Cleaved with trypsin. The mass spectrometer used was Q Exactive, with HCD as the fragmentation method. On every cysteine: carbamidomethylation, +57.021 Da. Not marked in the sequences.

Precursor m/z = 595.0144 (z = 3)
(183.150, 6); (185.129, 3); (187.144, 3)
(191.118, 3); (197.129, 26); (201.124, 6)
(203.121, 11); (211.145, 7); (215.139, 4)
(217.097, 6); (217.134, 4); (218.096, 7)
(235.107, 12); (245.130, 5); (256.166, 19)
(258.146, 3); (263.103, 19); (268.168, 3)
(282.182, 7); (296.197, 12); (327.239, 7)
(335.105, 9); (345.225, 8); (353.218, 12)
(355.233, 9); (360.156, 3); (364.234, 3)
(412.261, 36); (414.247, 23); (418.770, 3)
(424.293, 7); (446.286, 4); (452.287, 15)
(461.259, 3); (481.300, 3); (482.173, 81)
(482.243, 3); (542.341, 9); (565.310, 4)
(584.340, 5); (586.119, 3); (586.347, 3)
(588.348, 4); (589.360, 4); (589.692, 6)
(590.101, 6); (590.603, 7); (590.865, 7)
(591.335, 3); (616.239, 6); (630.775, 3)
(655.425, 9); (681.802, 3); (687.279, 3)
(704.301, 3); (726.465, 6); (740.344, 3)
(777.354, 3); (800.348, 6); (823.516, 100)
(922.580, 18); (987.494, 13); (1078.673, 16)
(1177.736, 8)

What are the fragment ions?
y4 414.247
y5 542.341
y6 655.425
y7 726.465
y8 823.516
y8++ 412.261
y9 922.580
y11 1078.673
y12 1177.736
b2 263.103
a2 235.107
int. VVG 256.166
int. VPA 268.168
int. PAI 282.182
int. PVV 296.197
int. PVVG 353.218
int. VVGV 355.233
int. DFP 360.156
int. PVVGV 452.287

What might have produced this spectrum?
FDFPVVGVVPAIKPAAR (confidence 99%)